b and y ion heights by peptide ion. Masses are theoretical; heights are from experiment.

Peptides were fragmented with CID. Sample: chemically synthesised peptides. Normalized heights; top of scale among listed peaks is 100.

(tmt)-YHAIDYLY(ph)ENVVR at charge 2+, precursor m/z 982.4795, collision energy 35
  373.256 [2] y3
  393.234 [18] b1
  430.189 [3] y6++
  486.731 [2] y7++
  487.299 [15] y4
  496.756 [1] b6++
  530.292 [27] b2
  553.298 [2] b7++
  568.263 [1] y8++
  601.330 [27] b3
  616.341 [3] y5
  674.812 [5] b8++
  682.318 [3] y10++
  714.414 [25] b4
  739.334 [5] b9++
  786.366 [9] y12++
  796.355 [15] b10++
  829.441 [97] b5
  845.889 [9] b11++
  859.371 [16] y6
  895.424 [10] b12++
  972.455 [6] y7
  992.504 [10] b6
  1105.588 [15] b7
  1135.518 [100] y8
  1250.545 [34] y9
  1348.618 [5] b8
  1363.629 [24] y10
  1434.667 [24] y11
  1477.660 [10] b9
  1571.725 [18] y12
  1591.703 [4] b10
  1690.772 [5] b11
  1789.840 [13] b12

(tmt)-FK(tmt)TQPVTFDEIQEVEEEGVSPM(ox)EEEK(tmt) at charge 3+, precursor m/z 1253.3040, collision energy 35
  376.276 [3] y1
  482.305 [2] b4++
  504.249 [2] y6++
  505.318 [3] y2
  547.766 [2] y7++
  580.366 [4] b6++
  630.889 [2] b7++
  634.361 [2] y3
  690.332 [1] y10++
  704.424 [1] b8++
  734.497 [1] b2
  761.937 [19] b9++
  763.404 [5] y4
  826.458 [16] b10++
  835.544 [2] b3
  868.909 [2] y13++
  883.000 [7] b11++
  910.439 [2] y5
  947.030 [19] b12++
  963.603 [10] b4
  997.459 [2] y15++
  1007.492 [42] y6
  1011.551 [43] b13++
  1060.656 [39] b5
  1094.524 [83] y7
  1125.607 [37] b15++
  1159.724 [8] b6
  1176.036 [2] y18++
  1190.128 [32] b16++
  1193.592 [9] y8
  1254.649 [3] b17++
  1260.772 [2] b7
  1283.160 [49] b18++
  1332.694 [100] b19++
  1376.210 [77] b20++
  1379.656 [13] y10
  1398.155 [1] y22++
  1407.840 [3] b8
  1498.254 [3] b22++
  1508.699 [9] y11
  1522.867 [6] b9
  1562.776 [1] b23++
  1627.297 [6] b24++
  1637.741 [12] y12
  1651.910 [2] b10
  1691.337 [1] y25++
  1691.818 [11] b25++
  1736.810 [3] y13
  1764.994 [8] b11
  1865.852 [3] y14
  1893.052 [2] b12
  1993.911 [1] y15

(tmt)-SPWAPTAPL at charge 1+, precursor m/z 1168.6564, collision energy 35
  498.292 [6] y5
  569.329 [2] y6
  600.334 [24] b3
  671.371 [81] b4
  768.424 [2] b5
  852.461 [12] y8
  869.472 [25] b6
  940.509 [100] b7
  1037.562 [2] b8

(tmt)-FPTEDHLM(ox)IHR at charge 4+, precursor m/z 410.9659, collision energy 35
  175.119 [15] y1
  274.818 [24] y6+++
  286.652 [6] y4++
  312.178 [15] y2
  313.161 [50] y7+++
  343.194 [47] y5++
  356.175 [6] y8+++
  377.239 [56] b1
  389.857 [12] y9+++
  422.208 [6] y10+++
  425.262 [12] y3
  469.237 [71] y7++
  474.291 [26] b2
  478.737 [6] b6++
  489.582 [3] b10+++
  533.759 [100] y8++
  535.279 [6] b7++
  572.297 [9] y4
  575.339 [15] b3
  584.282 [32] y9++
  608.797 [6] b8++
  685.381 [3] y5
  704.382 [6] b4

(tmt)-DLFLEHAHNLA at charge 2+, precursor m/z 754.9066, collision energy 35
  345.197 [10] b1
  454.241 [14] y4
  458.281 [5] b2
  492.771 [17] b6++
  525.278 [6] y5
  526.270 [2] y9++
  528.290 [19] b7++
  582.812 [23] y10++
  596.819 [29] b8++
  605.350 [16] b3
  653.841 [97] b9++
  662.337 [11] y6
  710.383 [100] b10++
  718.434 [17] b4
  791.379 [3] y7
  847.476 [44] b5
  904.464 [3] y8
  984.535 [37] b6
  1051.532 [3] y9
  1055.572 [50] b7
  1164.616 [5] y10
  1192.631 [3] b8

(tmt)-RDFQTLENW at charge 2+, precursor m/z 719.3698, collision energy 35
  319.140 [5] y2
  386.271 [3] b1
  388.716 [2] b4++
  439.240 [4] b5++
  448.183 [1] y3
  495.782 [12] b6++
  501.298 [21] b2
  560.303 [33] b7++
  561.267 [30] y4
  617.325 [100] b8++
  648.367 [3] b3
  662.314 [1] y5
  776.425 [6] b4
  877.473 [3] b5
  937.441 [3] y7
  990.557 [9] b6
  1119.600 [14] b7
  1233.642 [4] b8

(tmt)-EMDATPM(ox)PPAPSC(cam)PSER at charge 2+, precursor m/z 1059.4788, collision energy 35
  359.213 [11] b1
  488.246 [12] y4
  490.253 [6] b2
  549.256 [3] y10++
  605.280 [91] b3
  622.774 [2] y11++
  648.277 [8] y5
  671.300 [2] y12++
  676.317 [24] b4
  735.309 [2] y6
  757.342 [1] y14++
  777.365 [68] b5
  814.856 [2] y15++
  832.362 [59] y7
  874.418 [3] b6
  880.376 [1] y16++
  903.399 [7] y8
  1000.452 [13] y9
  1021.453 [57] b7
  1097.504 [100] y10
  1118.506 [3] b8
  1244.540 [1] y11
  1286.596 [27] b10
  1341.593 [53] y12
  1442.640 [10] y13
  1470.681 [3] b12
  1513.677 [48] y14
  1628.704 [5] y15
  1630.711 [5] b13
  1759.745 [4] y16
  1943.839 [3] b16

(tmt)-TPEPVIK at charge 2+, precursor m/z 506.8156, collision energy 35
  147.113 [4] y1
  260.197 [27] y2
  331.218 [12] b1
  359.265 [3] y3
  456.318 [58] y4
  557.313 [90] b3
  654.366 [5] b4
  682.413 [11] y6
  753.434 [100] b5
  866.518 [51] b6

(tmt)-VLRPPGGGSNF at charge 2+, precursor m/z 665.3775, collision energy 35
  280.129 [2] y2
  329.239 [33] b1
  396.768 [3] b5++
  425.279 [8] b6++
  442.323 [17] b2
  444.720 [2] y9++
  453.790 [8] b7++
  481.204 [1] y5
  482.301 [8] b8++
  501.262 [2] y10++
  525.817 [18] b9++
  538.226 [2] y6
  582.838 [100] b10++
  598.424 [38] b3
  695.477 [2] b4
  732.331 [62] y8
  792.529 [3] b5
  849.551 [2] b6
  888.432 [20] y9
  906.572 [3] b7
  963.594 [5] b8
  1001.516 [58] y10
  1050.626 [4] b9
  1164.669 [2] b10

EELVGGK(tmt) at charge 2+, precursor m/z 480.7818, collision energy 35
  259.092 [4] b2
  295.197 [3] y4++
  351.739 [8] y5++
  372.177 [12] b3
  376.276 [13] y1
  416.260 [2] y6++
  433.297 [19] y2
  471.245 [46] b4
  490.319 [100] y3
  528.266 [5] b5
  585.288 [2] b6
  589.387 [22] y4
  702.471 [5] y5

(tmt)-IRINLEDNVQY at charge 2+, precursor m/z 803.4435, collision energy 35
  310.140 [3] y2
  343.254 [1] b1
  420.287 [1] b5++
  484.808 [9] b6++
  499.355 [2] b2
  523.251 [1] y4
  542.322 [81] b7++
  599.343 [48] b8++
  612.439 [2] b3
  648.877 [33] b9++
  712.907 [100] b10++
  726.482 [3] b4
  839.566 [4] b5
  968.609 [8] b6
  1083.636 [19] b7
  1197.679 [11] b8
  1263.633 [2] y10
  1296.747 [26] b9
  1424.806 [1] b10

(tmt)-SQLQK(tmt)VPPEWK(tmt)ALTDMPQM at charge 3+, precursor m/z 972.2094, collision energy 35
  375.170 [15] y3
  445.261 [4] b2
  506.210 [8] y4
  522.334 [30] b5++
  558.345 [30] b3
  571.869 [72] b6++
  620.395 [4] b7++
  621.237 [2] y5
  686.403 [6] b4
  733.443 [9] b9++
  789.896 [2] y11++
  826.482 [6] b10++
  835.369 [2] y7
  838.423 [6] y12++
  886.949 [23] y13++
  1005.111 [19] b11++
  1040.630 [8] b12++
  1043.661 [15] b5
  1097.172 [25] b13++
  1115.112 [6] y15++
  1142.730 [51] b6
  1147.696 [6] b14++
  1205.209 [100] b15++
  1263.664 [4] y9
  1270.729 [89] b16++
  1449.743 [4] y10
  1675.839 [2] y12
  1772.891 [19] y13

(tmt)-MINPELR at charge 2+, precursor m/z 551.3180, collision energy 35
  175.119 [10] y1
  288.203 [80] y2
  361.211 [10] b1
  474.295 [11] b2
  514.298 [6] y4
  588.338 [34] b3
  628.341 [6] y5
  685.390 [2] b4
  741.425 [13] y6
  814.433 [100] b5
  927.517 [12] b6